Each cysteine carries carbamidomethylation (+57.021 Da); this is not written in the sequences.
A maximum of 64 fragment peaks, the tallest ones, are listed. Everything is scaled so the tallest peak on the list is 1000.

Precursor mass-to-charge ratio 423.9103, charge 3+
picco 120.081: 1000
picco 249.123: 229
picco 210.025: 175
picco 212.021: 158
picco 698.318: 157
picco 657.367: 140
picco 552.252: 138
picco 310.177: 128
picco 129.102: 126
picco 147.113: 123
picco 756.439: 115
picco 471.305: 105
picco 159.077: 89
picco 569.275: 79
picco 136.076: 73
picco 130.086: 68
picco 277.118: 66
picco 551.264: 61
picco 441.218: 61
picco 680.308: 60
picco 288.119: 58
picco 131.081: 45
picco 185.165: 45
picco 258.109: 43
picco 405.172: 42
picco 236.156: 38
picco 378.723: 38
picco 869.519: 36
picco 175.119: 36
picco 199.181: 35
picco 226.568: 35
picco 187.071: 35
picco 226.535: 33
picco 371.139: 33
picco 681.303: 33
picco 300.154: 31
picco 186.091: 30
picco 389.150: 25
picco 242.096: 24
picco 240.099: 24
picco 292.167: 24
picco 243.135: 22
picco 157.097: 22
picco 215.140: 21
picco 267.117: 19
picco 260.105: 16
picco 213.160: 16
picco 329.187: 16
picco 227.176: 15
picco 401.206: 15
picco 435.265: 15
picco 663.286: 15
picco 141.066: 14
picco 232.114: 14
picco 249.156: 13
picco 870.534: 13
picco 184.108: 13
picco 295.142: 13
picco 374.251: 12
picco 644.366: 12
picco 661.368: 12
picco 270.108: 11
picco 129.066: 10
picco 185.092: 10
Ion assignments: 175.119 (y1 +R), 374.251 (y3 +AK), 471.305 (y4 +P), 236.156 (y4(2+)), 657.367 (y6 +GE), 329.187 (y6(2+)), 756.439 (y7 +V), 378.723 (y7(2+)), 869.519 (y8 +I), 435.265 (y8(2+)), 159.077 (b2 +TG), 288.119 (b3 +E), 401.206 (b4 +I), 292.167 (y5-NH3(2+)), 141.066 (b2-H2O), 270.108 (b3-H2O), 131.081 (a2)
Candidates, best first:
- TGEIIVGEPAKR, probability 50%
- TGEILVGEPAKR, probability 50%
Leucine and isoleucine cannot be told apart here.
Measured neutral mass: 1268.709 Da

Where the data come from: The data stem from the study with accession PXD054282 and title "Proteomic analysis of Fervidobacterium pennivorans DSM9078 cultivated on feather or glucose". The sample was prepared from Fervidobacterium pennivorans DSM 9078. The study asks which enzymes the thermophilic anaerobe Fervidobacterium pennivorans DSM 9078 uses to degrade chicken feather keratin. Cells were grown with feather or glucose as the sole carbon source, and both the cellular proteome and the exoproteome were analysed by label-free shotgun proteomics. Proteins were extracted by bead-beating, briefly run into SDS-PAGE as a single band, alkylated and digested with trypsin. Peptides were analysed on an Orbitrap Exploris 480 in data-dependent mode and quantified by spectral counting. Sample conditions: strain: DSM 9078; genome: CP003260. The digestion used trypsin. Note that the instrument was Orbitrap Exploris 480.